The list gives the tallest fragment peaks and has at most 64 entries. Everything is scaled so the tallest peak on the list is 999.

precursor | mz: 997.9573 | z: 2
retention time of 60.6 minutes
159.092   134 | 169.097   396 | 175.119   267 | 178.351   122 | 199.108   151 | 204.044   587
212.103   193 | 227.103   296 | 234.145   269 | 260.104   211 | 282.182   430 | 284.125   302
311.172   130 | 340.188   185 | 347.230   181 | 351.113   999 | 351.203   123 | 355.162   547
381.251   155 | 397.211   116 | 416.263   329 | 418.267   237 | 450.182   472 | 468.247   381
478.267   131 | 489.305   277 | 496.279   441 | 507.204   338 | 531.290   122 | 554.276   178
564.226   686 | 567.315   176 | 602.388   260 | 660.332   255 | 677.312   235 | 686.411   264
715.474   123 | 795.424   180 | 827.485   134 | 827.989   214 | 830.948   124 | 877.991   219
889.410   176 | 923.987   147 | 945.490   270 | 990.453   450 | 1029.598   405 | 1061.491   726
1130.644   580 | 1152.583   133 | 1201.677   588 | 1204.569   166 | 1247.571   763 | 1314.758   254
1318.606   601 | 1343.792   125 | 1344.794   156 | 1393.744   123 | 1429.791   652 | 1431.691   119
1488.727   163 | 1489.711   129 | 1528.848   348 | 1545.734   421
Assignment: (+43.01)-C(+57.02)FVGGLAWATNDEDLQR 90%
Mods: carbamylation on the N-terminus and carbamidomethylation on C1
Elemental formula: C85H127N25O29S
Explained intensity: 40%
Measured neutral mass: 1993.900 Da
Residues whose order the peaks leave open: N11-D12, L15-Q16
Annotation: 175.12 is y1 +R, 416.26 is y3 +LQ, 531.29 is y4 +D, 660.33 is y5 +E, 889.41 is y7 +ND, 990.45 is y8 +T, 1061.49 is y9 +A, 1247.57 is y10 +W, 1318.61 is y11 +A, 1431.69 is y12 +L, 1545.73 is y14 +GG, 204.04 is b1 +(+43.01)-C(+57.02), 351.11 is b2 +F, 450.18 is b3 +V, 507.20 is b4 +G, 564.23 is b5 +G, 677.31 is b6 +L, 159.09 is imm W

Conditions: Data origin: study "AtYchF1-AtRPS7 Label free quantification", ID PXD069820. Sample from Arabidopsis thaliana. The sample: material: whole seedlings; time: 11 days old. Protein cleavage by trypsin. The fragmentation method was HCD, and the measurements were made on Orbitrap Fusion Lumos.